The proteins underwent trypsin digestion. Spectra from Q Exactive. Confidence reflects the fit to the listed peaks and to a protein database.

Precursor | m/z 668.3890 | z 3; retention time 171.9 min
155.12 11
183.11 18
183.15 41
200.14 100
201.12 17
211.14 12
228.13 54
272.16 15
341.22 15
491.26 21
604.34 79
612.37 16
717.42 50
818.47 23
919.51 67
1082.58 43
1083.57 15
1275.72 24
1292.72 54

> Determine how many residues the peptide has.
A total of 18 residues.

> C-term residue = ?
R, that is, arginine.

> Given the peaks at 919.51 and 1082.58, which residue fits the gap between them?
The separation is 163.07, consistent with tyrosine (Y) at residue mass 163.06.

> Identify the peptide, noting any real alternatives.
NILSAIVPLYTTLLNTTR
Certainty: 0.99

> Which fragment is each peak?
int(LS-H2O) (183.11); int(PL-CO) (183.15); a2 (200.14); int(LS) (201.12); int(PL) (211.14); b2 (228.13); int(LSA) (272.16); b3 (341.22); y4 (491.26); y5 (604.34); b6 (612.37); y6 (717.42); y7 (818.47); y8 (919.51); y9 (1082.58); y11 (1292.72)

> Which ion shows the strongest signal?
The signal at m/z 200.14 is annotated a2: the first 2 residues (NI), charge 1+, minus CO.

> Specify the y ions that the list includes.
y4, y5, y6, y7, y8, y9 and y11.